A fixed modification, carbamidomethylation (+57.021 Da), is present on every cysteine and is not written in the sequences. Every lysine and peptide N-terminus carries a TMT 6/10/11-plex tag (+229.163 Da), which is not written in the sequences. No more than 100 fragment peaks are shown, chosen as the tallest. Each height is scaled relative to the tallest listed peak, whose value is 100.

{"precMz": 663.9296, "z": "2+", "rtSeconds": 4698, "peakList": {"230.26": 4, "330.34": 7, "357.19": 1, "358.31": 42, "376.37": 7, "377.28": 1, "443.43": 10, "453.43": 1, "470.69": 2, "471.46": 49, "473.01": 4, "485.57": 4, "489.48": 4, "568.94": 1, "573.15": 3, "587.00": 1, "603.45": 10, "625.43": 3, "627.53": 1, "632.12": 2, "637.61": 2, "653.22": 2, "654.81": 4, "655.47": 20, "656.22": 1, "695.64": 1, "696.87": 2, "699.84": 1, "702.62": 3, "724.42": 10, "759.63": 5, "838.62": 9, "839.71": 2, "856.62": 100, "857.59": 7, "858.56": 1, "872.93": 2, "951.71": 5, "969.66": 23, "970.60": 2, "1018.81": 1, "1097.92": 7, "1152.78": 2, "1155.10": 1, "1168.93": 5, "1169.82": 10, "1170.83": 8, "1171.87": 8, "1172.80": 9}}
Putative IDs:
#1 QLPGVNIK | firm, 99%
Formula: C55[13C]8H109N13[15N]2O15; Matched intensity: 74%; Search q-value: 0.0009; Protein: Dysferlin (Dysf, Q9ESD7); Location: 233-240; Taxon: Mus musculus
Matched peaks: 376.37: y1 | 489.48: y2 | 603.45: y3 | 702.62: y4 | 759.63: y5 | 856.62: y6 | 969.66: y7 | 485.57: y7++ | 358.31: b1 | 625.43: b4 | 724.42: b5 | 838.62: b6 | 951.71: b7 | 453.43: b2-H2O | 330.34: a1 | 443.43: a2 | 471.46: b2 or y2-H2O | 377.28: y1 13C | 839.71: b6 13C | 857.59: y6 13C | 970.60: y7 13C

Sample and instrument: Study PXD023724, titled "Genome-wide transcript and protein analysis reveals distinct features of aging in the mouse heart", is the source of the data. The sample originates from Mus musculus. Cross-sectional aging study of hearts from genetically diverse Diversity Outbred mice at 6, 12 and 18 months of age, combining transcriptome and TMT proteome data to find age-related changes and genetic loci modulating them. Ten mice of mixed age and sex were labelled per TMT 10-plex batch, and each batch was fractionated. The sample: strain: Diversity Outbred; material: heart; mixed in run: 10 mice of ages 6, 12 and 18 months, both sexes. For digestion, trypsin was used. Mass spectrometer: Orbitrap Fusion. Fragmentation method: CID. Fragments were measured at unit resolution, so match them within 0.5 m/z.